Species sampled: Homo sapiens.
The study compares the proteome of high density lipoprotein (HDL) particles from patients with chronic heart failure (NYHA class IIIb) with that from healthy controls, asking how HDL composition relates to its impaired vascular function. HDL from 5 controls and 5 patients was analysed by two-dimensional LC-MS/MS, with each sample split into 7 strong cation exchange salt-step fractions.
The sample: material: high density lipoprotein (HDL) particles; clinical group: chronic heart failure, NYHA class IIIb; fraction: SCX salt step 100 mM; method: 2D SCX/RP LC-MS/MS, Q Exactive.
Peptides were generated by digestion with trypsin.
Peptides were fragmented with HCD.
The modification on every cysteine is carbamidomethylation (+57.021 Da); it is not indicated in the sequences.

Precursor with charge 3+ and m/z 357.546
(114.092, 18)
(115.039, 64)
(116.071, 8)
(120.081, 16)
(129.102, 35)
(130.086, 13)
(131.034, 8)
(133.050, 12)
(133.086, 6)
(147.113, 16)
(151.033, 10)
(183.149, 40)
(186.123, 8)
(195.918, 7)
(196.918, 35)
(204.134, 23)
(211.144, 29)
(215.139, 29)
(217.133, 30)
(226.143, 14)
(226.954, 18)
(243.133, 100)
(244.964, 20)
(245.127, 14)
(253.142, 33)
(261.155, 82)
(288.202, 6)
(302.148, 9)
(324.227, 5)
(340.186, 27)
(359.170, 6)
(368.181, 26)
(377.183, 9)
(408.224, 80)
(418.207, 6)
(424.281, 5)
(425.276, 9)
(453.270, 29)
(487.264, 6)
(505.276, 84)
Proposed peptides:
- IEIPLPFGGK (0.99)
Formula: C52H83N11O13
Backbone bonds with an ion: 7 of 9
Protein: Apolipoprotein B-100 (APOB, P04114)
Location: 1296-1305
Observed mass: 1069.616 Da
Fragment matches: 243.133: b2, 505.276: y5, 261.155: y3, 408.224: y4, 183.149: internal IP-CO, 129.102: y1-H2O, 253.142: y5^2, 217.133: internal PF-CO, 215.139: a2, 211.144: internal IP, 453.270: b4, 340.186: internal EIP, 204.134: y2, 120.081: immonium F, 147.113: y1, 245.127: internal PF, 130.086: y1-NH3, 425.276: a4, 302.148: internal PFG, 186.123: y2-H2O, 359.170: internal PFGG, 324.227: internal IPL